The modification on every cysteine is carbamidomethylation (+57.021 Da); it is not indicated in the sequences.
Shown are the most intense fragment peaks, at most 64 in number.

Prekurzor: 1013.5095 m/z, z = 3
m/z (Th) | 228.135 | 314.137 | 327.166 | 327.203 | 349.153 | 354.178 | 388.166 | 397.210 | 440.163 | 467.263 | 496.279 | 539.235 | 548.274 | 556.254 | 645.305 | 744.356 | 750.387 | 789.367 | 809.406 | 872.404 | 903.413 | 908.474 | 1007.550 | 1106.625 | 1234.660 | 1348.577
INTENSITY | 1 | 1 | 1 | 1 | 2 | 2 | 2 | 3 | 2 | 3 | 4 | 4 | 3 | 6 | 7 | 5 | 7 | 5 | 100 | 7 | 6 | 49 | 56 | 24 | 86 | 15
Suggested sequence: QVCSVAGSTPAANIEATFGAVVVPTDVYSK, 90%
Share of listed intensity explained: 89%
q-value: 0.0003
Protein: Glutamate ABC transporter,substrate-binding protein (gluB, A0AAI9EJK9)
Organism: Clavibacter nebraskensis
Observed mass: 3037.507 Da
Residues the ladder does not order: Q1-V2, S4-A6, G7-S8, T9-F18, G19-A20, P24-D26, Y28-K30
Peak identities: 397.210 y3, 496.279 y4, 809.406 y7, 908.474 y8, 1007.550 y9, 1106.625 y10, 1234.660 y12, 228.135 b2, 388.166 b3, 645.305 b6, 789.367 b8, 556.254 b5-H2O, 872.404 b9-H2O, 314.137 int(PTD), 327.203 int(GAVV), 354.178 int(PAAN), 467.263 int(PAANI)

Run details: The sample was sourced from Clavibacter nebraskensis NCPPB 2581. Conditions of this sample: material: bacterial secretome; strain: DOAB232 (weakly aggressive); medium: tomato xylem sap (non-host). Proteins were digested with trypsin. Acquisition was done on Q Exactive.